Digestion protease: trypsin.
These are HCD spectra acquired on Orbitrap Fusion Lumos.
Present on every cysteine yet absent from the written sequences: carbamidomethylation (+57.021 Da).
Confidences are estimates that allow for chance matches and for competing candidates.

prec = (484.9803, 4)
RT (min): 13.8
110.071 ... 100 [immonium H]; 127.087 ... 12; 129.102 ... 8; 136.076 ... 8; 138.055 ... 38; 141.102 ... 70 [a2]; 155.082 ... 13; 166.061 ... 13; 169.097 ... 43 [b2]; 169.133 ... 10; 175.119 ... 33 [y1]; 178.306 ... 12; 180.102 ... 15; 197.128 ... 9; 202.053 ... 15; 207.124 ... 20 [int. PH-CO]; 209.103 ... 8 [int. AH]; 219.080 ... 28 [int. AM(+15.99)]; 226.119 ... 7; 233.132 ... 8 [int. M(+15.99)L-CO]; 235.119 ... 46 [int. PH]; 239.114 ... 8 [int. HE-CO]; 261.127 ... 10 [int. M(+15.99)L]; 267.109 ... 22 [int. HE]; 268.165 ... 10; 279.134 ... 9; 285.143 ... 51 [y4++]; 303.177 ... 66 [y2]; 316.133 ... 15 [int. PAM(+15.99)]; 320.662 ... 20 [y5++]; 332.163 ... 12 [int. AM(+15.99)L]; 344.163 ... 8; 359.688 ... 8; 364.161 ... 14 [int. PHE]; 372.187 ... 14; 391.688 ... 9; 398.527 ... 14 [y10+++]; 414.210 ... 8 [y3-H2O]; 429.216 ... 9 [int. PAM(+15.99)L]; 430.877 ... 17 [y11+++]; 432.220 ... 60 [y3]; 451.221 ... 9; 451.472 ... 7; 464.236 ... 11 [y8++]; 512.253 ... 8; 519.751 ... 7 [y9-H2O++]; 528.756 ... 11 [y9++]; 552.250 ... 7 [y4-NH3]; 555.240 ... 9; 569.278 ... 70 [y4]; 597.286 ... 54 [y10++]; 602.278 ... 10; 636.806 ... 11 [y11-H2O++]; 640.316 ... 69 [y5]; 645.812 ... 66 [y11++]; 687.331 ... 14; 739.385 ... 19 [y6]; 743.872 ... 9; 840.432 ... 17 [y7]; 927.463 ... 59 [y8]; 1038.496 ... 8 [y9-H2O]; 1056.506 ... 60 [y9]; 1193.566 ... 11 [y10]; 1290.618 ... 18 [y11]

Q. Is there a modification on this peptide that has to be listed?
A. Yes. Modification(s): oxidation on M4 and oxidation on M6.

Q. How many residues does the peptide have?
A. Residues: 17.

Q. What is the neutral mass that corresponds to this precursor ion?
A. 1935.892 Da, where the mass equals 4 times (m/z − 1.00728).

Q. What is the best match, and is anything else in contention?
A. APAM(+15.99)LM(+15.99)PHESTVAHEQR
Probability: 99%